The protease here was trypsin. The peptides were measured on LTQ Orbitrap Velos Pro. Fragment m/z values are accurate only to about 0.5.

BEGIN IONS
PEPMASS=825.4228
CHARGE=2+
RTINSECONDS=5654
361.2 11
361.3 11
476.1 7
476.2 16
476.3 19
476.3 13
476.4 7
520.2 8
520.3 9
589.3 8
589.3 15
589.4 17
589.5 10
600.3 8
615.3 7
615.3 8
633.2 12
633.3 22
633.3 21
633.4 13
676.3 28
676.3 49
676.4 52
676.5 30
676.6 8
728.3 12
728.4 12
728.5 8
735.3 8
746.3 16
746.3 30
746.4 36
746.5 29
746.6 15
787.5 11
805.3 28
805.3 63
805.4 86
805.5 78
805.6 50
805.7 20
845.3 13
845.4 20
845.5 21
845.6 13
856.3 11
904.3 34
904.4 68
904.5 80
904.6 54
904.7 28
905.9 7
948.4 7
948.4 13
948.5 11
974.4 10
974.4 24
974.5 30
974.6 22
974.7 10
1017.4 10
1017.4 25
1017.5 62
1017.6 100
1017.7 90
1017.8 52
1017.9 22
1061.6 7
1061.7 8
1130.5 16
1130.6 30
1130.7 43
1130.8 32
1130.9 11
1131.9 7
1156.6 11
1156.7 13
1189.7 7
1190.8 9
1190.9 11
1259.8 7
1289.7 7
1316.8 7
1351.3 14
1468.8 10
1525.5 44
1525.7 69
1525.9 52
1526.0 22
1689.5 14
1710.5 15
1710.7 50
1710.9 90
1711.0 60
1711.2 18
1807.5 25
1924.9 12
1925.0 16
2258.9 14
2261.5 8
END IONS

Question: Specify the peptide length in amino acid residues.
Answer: Residue count: 15.

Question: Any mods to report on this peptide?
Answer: No, none to report.

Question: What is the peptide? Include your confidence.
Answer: FADGEILVESIDSVR (0.99)

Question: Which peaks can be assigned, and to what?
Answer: y_9 1017.6, y_7 805.4, y_8 904.5, y_6 676.4, y_10 1130.7, b_7 746.4, b_9 974.5, b_6 633.3, b_8 845.5, y_4 476.3, y_5 589.4, b_11-H2O 1156.7, b_7-H2O 728.4, y_3 361.2, y_7-H2O 787.5, b_5 520.3, b_10 1061.7, b_6-H2O 615.3, y_11 1259.8, y_12 1316.8, b_12 1289.7

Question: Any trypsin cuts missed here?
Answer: No, none.

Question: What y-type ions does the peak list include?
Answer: y3, y4, y5, y6, y7, y8, y9, y10, y11 and y12.

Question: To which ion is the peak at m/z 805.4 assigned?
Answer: m/z 805.4 is labelled y_7, which refers to the last 7 residues (ESIDSVR), charge 1+.